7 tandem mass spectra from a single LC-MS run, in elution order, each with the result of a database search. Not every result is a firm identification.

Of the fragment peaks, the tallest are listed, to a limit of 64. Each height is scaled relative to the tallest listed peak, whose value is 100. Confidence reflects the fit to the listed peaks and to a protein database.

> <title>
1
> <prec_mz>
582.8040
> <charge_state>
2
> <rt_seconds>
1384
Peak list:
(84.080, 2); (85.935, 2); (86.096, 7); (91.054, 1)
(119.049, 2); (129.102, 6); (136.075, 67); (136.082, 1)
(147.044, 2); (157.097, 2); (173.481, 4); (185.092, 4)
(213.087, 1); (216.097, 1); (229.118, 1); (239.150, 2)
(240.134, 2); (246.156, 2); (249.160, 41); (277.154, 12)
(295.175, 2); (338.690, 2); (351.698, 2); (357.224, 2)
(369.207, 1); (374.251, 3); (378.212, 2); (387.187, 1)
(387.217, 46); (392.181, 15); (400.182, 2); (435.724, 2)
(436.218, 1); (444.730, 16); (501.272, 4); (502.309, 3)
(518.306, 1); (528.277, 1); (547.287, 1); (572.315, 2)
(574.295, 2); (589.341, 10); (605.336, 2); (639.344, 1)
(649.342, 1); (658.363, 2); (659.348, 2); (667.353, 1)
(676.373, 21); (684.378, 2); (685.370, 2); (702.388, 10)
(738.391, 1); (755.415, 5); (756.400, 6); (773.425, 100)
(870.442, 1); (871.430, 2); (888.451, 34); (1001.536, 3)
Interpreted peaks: 84.080 [K-NH3 immonium]; 86.096 [L/I immonium]; 136.075 [Y immonium]; 157.097 [int(PS-CO)]; 185.092 [int(PS)]; 213.087 [int(DP)]; 216.097 [int(SQ)]; 229.118 [int(LD)]; 246.156 [y(2)]; 249.160 [a(2)]; 277.154 [b(2)]; 295.175 [y(5)(2+)]; 338.690 [y(6)(2+)]; 357.224 [y(3)-NH3]; 374.251 [y(3)]; 378.212 [y(7)-H2O(2+)]; 387.217 [y(7)(2+)]; 392.181 [b(3)]; 400.182 [int(PSSQ)]; 435.724 [y(8)-H2O(2+)]; 436.218 [y(8)-NH3(2+)]; 444.730 [y(8)(2+)]; 501.272 [y(9)(2+)]; 502.309 [y(4)]; 528.277 [int(PSSQK)]; 572.315 [y(5)-NH3]; 574.295 [p-NH3(2+)]; 589.341 [y(5)]; 658.363 [y(6)-H2O]; 659.348 [y(6)-NH3]; 676.373 [y(6)]; 684.378 [int(PSSQKR)]; 755.415 [y(7)-H2O]; 756.400 [y(7)-NH3]; 773.425 [y(7)]; 870.442 [y(8)-H2O]; 871.430 [y(8)-NH3]; 888.451 [y(8)]; 1001.536 [y(9)]
Possible peptides:
  YLDPSSQKRA, near certain
Error: -0.0 ppm
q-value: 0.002
Protein: N-alpha-acetyltransferase 15, NatA auxiliary subunit (NAA15, Q9BXJ9)
Order not shown by the fragments: R9-A10

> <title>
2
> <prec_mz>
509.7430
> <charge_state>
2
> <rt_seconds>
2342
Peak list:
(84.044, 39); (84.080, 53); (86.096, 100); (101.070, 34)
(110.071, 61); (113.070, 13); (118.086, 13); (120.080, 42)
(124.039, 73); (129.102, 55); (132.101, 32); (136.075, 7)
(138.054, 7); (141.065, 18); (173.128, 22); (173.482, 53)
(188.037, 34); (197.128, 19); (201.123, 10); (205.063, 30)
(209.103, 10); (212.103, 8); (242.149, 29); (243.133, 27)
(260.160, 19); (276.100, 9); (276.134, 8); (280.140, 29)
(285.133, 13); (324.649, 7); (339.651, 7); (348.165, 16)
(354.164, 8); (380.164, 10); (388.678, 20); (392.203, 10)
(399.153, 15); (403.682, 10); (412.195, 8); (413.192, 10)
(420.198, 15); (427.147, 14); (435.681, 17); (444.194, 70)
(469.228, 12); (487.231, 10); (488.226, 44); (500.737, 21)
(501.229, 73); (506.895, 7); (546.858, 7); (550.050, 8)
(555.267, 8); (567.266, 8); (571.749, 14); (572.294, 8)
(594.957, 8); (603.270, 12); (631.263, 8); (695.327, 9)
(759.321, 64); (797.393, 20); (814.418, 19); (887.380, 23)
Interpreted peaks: 84.044 [Q-NH3 immonium]; 86.096 [L/I immonium]; 101.070 [Q immonium]; 110.071 [H immonium]; 120.080 [F immonium]; 132.101 [y(1)]; 141.065 [b(2)-CH4SO]; 205.063 [b(2)]; 209.103 [int(AH)]; 212.103 [b(3)-CH4SO]; 242.149 [y(2)-H2O]; 243.133 [y(2)-NH3]; 260.160 [y(2)]; 276.100 [b(3)]; 276.134 [int(FQ)]; 280.140 [int(AAH)]; 285.133 [int(HF)]; 380.164 [b(7)(2+)]; 413.192 [int(HFQ)]; 420.198 [b(5)-CH4SO]; 435.681 [b(8)-NH3(2+)]; 444.194 [b(8)(2+)]; 500.737 [p-H2O(2+)]; 501.229 [p-NH3(2+)]; 567.266 [b(6)-CH4SO]; 603.270 [a(6)]; 631.263 [b(6)]; 695.327 [b(7)-CH4SO]; 759.321 [b(7)]; 797.393 [y(7)-NH3]; 814.418 [y(7)]; 887.380 [b(8)]
Possible peptides:
  GM(+15.99)AAHFQQL, near certain
Error: +1.2 ppm
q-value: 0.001
Protein: Zinc finger protein 687 (ZNF687, Q8N1G0)
Order not shown by the fragments: G1-M2, A4-F6

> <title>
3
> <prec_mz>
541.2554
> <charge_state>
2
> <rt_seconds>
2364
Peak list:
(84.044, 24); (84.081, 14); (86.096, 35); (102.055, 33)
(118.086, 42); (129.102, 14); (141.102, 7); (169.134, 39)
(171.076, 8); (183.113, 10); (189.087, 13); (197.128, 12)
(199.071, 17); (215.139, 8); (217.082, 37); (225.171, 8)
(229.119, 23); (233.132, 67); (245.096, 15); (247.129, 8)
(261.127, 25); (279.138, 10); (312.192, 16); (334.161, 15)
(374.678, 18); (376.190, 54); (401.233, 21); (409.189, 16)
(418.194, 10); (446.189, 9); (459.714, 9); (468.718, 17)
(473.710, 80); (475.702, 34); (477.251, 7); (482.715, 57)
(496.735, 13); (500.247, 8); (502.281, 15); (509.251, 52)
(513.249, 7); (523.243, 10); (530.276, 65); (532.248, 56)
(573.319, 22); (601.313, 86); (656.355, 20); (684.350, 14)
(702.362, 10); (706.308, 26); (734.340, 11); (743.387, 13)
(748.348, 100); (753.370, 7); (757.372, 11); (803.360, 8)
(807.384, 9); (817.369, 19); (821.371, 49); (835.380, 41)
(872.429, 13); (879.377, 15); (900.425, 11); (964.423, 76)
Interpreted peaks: 84.044 [E-H2O immonium]; 86.096 [L/I immonium]; 102.055 [E immonium]; 118.086 [y(1)]; 189.087 [int(SE-CO)]; 199.071 [int(SE-H2O)]; 217.082 [int(SE)]; 229.119 [y(2)-H2O]; 247.129 [y(2)]; 334.161 [y(3)]; 374.678 [b(6)(2+)]; 401.233 [b(3)]; 409.189 [b(7)-H2O(2+)]; 418.194 [b(7)(2+)]; 473.710 [b(8)-H2O(2+)]; 482.715 [b(8)(2+)]; 502.281 [a(4)]; 513.249 [b(4)-NH3]; 530.276 [b(4)]; 532.248 [p-H2O(2+)]; 573.319 [a(5)]; 601.313 [b(5)]; 684.350 [b(6)-CH4SO]; 748.348 [b(6)]; 807.384 [a(7)]; 817.369 [b(7)-H2O]; 835.380 [b(7)]; 900.425 [b(8)-CH4SO]; 964.423 [b(8)]
Possible peptides:
  RLMEAM(+15.99)SEV, near certain
Error: +1.7 ppm
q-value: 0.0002
Protein: Vacuolar protein sorting-associated protein 33B (VPS33B, Q9H267)
Order not shown by the fragments: R1-M3

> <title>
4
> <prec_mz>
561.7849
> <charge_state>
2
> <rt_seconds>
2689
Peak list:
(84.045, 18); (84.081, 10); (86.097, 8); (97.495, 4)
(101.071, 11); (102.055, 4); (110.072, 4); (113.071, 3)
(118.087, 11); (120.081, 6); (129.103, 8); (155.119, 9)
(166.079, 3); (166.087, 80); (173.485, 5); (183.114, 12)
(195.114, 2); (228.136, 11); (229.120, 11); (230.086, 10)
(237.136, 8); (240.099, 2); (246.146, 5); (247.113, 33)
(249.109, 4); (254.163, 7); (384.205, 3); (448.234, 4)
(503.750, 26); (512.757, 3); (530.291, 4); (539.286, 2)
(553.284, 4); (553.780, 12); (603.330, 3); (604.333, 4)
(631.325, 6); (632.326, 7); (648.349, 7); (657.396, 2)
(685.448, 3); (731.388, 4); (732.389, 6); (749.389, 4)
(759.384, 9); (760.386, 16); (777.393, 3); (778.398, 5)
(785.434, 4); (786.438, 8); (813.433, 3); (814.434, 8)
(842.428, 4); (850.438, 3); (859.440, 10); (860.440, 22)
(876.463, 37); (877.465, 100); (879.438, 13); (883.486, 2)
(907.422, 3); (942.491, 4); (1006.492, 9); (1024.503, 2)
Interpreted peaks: 84.045 [E-H2O immonium]; 101.071 [Q immonium]; 102.055 [E immonium]; 118.087 [y(1)]; 120.081 [F immonium]; 183.114 [b(2)-CH4SO]; 228.136 [y(2)-H2O]; 229.120 [y(2)-NH3]; 246.146 [y(2)]; 247.113 [b(2)]; 859.440 [y(7)-NH3]; 876.463 [y(7)]
Possible peptides:
  VM(+15.99)PRFTEQV, very likely
Error: +1.2 ppm
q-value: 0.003
Protein: Catenin alpha-1 (CTNNA1, P35221)
Order not shown by the fragments: V1-M2, P3-E7

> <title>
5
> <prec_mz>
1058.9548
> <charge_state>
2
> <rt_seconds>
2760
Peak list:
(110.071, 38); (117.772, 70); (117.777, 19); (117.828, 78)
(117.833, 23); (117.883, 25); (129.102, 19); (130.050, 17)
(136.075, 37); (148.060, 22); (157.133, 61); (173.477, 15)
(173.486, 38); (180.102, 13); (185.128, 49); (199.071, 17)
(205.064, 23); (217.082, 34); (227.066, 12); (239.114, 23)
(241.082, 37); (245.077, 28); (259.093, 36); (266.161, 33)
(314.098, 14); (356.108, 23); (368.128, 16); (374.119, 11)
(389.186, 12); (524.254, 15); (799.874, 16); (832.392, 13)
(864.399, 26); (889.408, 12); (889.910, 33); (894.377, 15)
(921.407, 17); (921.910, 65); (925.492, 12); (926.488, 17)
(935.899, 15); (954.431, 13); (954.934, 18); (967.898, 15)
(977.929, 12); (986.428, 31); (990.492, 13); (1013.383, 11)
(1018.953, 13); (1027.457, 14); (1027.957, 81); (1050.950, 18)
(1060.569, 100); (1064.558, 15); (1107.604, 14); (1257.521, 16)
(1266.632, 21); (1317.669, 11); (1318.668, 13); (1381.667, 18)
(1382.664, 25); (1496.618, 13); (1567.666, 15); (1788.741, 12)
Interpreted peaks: 110.071 [H immonium]; 130.050 [y(1)-H2O]; 136.075 [Y immonium]; 148.060 [y(1)]; 157.133 [a(2)]; 185.128 [b(2)]; 259.093 [y(2)-H2O]; 374.119 [y(3)-H2O]; 389.186 [b(4)]; 925.492 [b(9)-CH4SO]
Possible peptides:
  ALM(+15.99)GYATHKYLDSEEDEE, toss-up

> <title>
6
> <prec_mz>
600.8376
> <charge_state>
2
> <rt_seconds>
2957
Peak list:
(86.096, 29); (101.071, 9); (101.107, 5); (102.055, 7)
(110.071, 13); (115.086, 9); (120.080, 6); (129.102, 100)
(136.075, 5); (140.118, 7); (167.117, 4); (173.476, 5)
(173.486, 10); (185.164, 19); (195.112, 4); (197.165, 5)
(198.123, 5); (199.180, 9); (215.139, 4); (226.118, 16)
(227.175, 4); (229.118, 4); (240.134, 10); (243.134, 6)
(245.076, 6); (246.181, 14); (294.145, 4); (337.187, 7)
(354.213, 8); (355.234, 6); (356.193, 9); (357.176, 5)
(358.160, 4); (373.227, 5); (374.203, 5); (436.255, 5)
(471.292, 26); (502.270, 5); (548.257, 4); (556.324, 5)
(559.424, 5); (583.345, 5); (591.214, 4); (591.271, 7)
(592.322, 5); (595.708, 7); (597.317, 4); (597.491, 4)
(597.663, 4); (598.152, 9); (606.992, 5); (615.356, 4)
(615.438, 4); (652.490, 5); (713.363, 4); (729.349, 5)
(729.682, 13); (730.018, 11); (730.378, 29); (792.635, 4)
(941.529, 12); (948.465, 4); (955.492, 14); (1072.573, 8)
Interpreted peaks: 86.096 [L/I immonium]; 101.071 [Q immonium]; 101.107 [a(1)]; 102.055 [E immonium]; 246.181 [y(2)]; 354.213 [int(PQK)]; 358.160 [int(EID)]; 373.227 [b(3)]; 471.292 [y(4)]; 502.270 [b(4)]; 592.322 [p-NH3(2+)]; 615.356 [b(5)]; 730.378 [b(6)]; 941.529 [y(8)]; 955.492 [b(8)]; 1072.573 [y(9)]
Possible peptides:
  KMLEIDPQKV, near certain
Error: +1.9 ppm
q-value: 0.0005
Protein: Acetyl-CoA acetyltransferase, mitochondrial (ACAT1, P24752)
Order not shown by the fragments: P7-Q8, K9-V10

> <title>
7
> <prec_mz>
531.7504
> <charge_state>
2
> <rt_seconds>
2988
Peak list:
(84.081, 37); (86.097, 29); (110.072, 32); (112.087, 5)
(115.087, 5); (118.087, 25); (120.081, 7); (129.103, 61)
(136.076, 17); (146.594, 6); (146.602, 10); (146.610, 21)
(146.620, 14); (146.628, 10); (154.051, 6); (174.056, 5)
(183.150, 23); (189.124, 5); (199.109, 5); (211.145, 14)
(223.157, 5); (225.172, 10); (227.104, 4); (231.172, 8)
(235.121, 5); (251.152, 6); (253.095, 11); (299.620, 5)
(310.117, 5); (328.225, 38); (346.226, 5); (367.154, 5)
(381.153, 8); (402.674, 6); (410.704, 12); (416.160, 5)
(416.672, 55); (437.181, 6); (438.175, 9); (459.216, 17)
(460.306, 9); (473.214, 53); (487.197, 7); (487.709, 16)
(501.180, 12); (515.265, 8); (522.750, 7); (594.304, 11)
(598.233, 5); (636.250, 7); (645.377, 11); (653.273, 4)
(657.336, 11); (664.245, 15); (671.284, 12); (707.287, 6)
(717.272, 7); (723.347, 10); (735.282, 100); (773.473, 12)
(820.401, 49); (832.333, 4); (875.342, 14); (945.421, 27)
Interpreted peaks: 86.097 [L/I immonium]; 110.072 [H immonium]; 118.087 [y(1)]; 136.076 [Y immonium]; 183.150 [int(PL-CO)]; 211.145 [int(PL)]; 231.172 [y(2)]; 253.095 [int(HD)]; 328.225 [y(3)]; 416.160 [int(HDY)]; 416.672 [b(7)(2+)]; 437.181 [b(4)-CH4SO]; 473.214 [b(8)(2+)]; 487.197 [int(HDYA)]; 501.180 [b(4)]; 522.750 [p-H2O(2+)]; 636.250 [a(5)]; 664.245 [b(5)]; 671.284 [b(6)-CH4SO]; 707.287 [a(6)]; 717.272 [b(6)-H2O]; 735.282 [b(6)]; 832.333 [b(7)]; 945.421 [b(8)]
Possible peptides:
  TM(+15.99)HDYAPLV, near certain
Error: +1.0 ppm
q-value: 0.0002
Protein: Inositol 1,4,5-trisphosphate-gated calcium channel ITPR3 (ITPR3, Q14573)
Order not shown by the fragments: T1-D4

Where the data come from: The biological material was derived from Homo sapiens. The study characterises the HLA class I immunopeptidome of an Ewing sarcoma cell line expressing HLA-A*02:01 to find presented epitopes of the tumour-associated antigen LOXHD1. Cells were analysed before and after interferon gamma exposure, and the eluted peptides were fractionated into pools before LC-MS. Sample conditions: run type: fraction series; strain: SK-N-MC expressing HLA-A*02:01; material: cells; health: Ewing sarcoma; treatment: interferon gamma; dose: 100 IU/mL; time: 24 h; extract: HLA class I peptides (bb7.2 immunoprecipitation); fraction: 9. Enzyme: none (no digestion step). For these measurements the instrument was Orbitrap Fusion and fragmentation was done by HCD.